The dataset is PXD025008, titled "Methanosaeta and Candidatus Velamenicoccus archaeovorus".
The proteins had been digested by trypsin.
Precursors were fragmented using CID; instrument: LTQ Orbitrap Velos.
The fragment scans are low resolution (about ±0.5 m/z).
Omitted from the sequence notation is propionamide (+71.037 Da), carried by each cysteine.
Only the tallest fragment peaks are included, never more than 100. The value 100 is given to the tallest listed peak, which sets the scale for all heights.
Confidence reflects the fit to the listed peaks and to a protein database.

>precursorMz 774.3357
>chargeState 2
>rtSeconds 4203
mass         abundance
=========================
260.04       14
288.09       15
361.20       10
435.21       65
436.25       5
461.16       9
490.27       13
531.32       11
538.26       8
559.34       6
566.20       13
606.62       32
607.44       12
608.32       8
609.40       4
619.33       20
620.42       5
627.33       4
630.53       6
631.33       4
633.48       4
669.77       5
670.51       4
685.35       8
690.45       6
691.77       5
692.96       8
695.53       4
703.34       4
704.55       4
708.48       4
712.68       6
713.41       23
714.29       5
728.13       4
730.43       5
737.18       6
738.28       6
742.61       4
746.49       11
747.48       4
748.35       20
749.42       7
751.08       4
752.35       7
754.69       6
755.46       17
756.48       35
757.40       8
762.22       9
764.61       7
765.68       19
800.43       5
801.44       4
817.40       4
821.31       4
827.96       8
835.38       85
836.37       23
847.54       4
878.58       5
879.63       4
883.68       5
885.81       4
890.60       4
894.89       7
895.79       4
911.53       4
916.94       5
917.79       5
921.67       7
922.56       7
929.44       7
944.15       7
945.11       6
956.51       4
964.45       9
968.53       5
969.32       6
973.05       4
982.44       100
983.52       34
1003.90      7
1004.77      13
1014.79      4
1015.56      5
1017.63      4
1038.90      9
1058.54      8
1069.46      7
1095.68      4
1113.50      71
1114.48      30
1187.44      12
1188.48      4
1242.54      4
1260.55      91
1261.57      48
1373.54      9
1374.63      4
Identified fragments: y2 at 361.20, y3 at 490.27, y4 at 619.33, y5 at 748.35, y6 at 835.38, y7 at 982.44, y8 at 1113.50, y9 at 1260.55, b2 at 288.09, b3 at 435.21, b4 at 566.20, b5 at 713.41, b6 at 800.43, b7 at 929.44, b8 at 1058.54, b9 at 1187.44, y5-H2O at 730.43, y6-H2O at 817.40, y7-H2O at 964.45, y9-H2O at 1242.54, a2 at 260.04, a4 at 538.26, a5 at 685.35, b10 or y10 at 1373.54, prec-H2O++ at 765.68, b3 M+1 at 436.25, y4 M+1 at 620.42, b5 M+1 at 714.29, y5 M+1 at 749.42, y6 M+1 at 836.37, y7 M+1 at 983.52, y8 M+1 at 1114.48, b9 M+1 at 1188.48, y9 M+1 at 1261.57
What it could be:
#1 CLFMFSEEEWR (0.99)
Mass error: -1.0 ppm
Matched intensity: 64%
Bonds covered: 8 of 10
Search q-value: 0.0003
Precursor neutral mass: 1546.657 Da